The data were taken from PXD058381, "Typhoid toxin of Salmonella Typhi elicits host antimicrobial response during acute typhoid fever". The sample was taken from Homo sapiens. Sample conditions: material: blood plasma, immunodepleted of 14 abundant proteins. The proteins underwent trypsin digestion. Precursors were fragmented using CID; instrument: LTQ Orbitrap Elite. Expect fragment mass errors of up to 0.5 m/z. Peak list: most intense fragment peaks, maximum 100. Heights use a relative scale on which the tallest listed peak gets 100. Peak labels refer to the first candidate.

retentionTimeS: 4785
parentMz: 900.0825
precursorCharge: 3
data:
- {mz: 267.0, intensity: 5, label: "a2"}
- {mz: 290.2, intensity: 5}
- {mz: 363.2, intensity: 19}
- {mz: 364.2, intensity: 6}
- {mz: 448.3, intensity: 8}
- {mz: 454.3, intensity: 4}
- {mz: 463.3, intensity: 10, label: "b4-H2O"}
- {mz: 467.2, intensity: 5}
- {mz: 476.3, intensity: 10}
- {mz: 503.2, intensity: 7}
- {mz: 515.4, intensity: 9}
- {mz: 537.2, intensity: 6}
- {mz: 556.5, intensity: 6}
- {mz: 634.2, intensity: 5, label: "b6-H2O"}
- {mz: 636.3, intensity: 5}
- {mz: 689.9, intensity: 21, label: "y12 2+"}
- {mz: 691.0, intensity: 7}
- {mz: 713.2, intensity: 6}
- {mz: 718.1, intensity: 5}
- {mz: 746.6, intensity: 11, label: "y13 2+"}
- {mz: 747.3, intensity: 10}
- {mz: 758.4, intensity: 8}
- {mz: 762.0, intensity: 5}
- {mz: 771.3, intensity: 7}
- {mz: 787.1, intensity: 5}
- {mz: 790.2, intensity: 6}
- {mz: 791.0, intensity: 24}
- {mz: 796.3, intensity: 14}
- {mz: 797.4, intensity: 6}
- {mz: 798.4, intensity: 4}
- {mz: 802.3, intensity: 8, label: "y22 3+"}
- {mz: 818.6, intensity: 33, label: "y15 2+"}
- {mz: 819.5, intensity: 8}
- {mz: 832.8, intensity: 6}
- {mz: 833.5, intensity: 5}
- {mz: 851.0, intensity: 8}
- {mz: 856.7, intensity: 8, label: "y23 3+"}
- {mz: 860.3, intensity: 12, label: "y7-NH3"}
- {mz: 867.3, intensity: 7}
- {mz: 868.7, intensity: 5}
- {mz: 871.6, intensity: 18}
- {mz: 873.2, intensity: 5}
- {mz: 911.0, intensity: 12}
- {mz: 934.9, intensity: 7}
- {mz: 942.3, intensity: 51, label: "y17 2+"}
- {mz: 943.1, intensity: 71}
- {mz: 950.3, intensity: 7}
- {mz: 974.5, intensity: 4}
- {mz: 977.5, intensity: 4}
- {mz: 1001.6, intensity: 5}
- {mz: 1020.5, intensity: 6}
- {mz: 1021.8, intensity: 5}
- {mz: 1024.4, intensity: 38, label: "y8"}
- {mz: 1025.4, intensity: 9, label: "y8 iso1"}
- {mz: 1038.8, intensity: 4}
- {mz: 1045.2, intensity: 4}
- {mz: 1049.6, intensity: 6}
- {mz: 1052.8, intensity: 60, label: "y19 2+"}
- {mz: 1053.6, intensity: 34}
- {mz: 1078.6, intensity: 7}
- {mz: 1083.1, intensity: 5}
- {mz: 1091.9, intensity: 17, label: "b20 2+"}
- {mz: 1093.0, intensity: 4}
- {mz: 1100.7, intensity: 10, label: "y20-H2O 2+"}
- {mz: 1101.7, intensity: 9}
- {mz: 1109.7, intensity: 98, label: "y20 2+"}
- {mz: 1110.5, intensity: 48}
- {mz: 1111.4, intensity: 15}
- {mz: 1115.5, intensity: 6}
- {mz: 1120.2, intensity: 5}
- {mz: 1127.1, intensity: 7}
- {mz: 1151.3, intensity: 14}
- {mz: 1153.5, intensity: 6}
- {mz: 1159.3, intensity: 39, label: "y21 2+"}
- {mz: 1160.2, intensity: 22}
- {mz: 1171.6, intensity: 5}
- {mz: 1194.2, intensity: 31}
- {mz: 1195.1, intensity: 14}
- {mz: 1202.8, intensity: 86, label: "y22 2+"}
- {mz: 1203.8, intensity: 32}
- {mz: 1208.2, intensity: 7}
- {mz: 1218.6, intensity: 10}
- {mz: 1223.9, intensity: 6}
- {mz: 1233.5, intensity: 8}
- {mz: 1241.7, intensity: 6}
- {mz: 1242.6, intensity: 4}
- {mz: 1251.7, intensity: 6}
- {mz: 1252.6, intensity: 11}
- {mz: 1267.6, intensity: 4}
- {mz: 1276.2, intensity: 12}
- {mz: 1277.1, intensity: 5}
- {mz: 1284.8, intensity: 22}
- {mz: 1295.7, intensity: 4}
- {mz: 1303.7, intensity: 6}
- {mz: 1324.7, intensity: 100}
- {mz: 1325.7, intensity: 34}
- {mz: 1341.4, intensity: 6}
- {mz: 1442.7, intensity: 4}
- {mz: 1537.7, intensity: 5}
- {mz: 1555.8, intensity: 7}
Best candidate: MYSVNGYTFGSLPGLSM(+15.99)C(+57.02)AEDRVK
Est. probability: 0.98
Competing matches: -
PTMs: oxidation on M17 and carbamidomethylation on C18; Formula: C116H180N30O38S3; Theoretical neutral mass: 2697.2237 Da; Protein match: Ceruloplasmin (CP, P00450); Residues: 259-282; Organism: Homo sapiens